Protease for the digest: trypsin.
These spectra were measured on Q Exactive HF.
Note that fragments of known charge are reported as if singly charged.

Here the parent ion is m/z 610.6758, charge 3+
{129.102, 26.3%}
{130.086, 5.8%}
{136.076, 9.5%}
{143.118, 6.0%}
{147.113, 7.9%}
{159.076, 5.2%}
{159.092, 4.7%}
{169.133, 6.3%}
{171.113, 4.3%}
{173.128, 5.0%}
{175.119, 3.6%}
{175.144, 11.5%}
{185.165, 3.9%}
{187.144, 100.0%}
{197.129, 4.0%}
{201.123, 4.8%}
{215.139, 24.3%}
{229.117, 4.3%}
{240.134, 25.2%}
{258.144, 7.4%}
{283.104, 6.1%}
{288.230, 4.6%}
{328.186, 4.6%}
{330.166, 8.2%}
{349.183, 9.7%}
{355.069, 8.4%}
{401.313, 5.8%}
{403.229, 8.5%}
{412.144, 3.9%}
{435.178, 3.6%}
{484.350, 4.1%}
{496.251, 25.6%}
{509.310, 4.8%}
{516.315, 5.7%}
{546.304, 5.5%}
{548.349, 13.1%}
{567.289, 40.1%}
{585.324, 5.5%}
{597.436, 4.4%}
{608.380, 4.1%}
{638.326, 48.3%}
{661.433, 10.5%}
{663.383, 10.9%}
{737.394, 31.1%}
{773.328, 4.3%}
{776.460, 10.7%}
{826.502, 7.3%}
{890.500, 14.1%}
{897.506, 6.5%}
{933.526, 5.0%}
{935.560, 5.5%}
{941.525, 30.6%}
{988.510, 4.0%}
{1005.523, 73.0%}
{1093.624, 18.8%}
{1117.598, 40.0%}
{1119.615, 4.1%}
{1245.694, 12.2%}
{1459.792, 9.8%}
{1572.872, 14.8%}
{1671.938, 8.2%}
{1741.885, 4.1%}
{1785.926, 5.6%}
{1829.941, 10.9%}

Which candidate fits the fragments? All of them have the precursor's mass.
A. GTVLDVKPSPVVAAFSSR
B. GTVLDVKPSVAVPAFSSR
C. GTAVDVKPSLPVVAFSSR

Answer A: GTVLDVKPSPVVAAFSSR. The number of matched b and y ions is 16 for A, 14 for B and 6 for C.

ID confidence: 0.99
Identified fragments:
- 159.08: b2
- 175.12: y1
- 240.13: b3-H2O
- 258.14: b3
- 328.19: int(VLD)
- 349.18: y3
- 496.25: y4
- 567.29: y5
- 585.32: b6
- 638.33: y6
- 737.39: y7
- 897.51: b9
- 1093.62: b11
- 1117.60: y11
- 1245.69: y12
- 1459.79: y14
- 1572.87: y15
- 1671.94: y16